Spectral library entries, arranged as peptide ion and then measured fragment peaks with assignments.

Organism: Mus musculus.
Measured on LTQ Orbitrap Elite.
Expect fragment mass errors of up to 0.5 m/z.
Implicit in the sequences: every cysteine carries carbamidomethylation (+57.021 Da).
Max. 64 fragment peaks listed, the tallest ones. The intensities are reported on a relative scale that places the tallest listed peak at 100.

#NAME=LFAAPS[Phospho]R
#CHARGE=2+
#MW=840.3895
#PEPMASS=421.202
204.3 [1]
230.2 [1]
276.3 [1]
277.2 [2]
302.4 [2]
316.4 [1]
318.5 [1]
319.1 [1]
332.2 [4] b3
335.2 [2]
342.5 [1]
348.1 [4]
349.1 [4]
358.6 [1]
360.4 [2]
361.3 [2]
365.1 [1]
372.5 [2]
374.4 [4]
376.1 [2]
378.1 [1]
381.5 [1]
382.9 [1]
385.1 [1]
386.3 [5]
388.9 [1]
389.8 [2]
391.2 [6]
392.3 [3]
393.8 [1]
397.2 [2]
399.0 [3]
399.8 [2]
402.2 [2]
402.9 [13] b4
403.9 [100]
404.9 [3]
405.6 [3]
407.6 [2]
409.5 [2]
411.2 [5]
412.4 [30] precursor-H2O++
414.3 [1]
415.3 [2]
438.8 [1]
499.9 [1]
508.6 [3]
608.5 [1]
693.5 [1]
728.6 [3]
END
Probability correct: 85%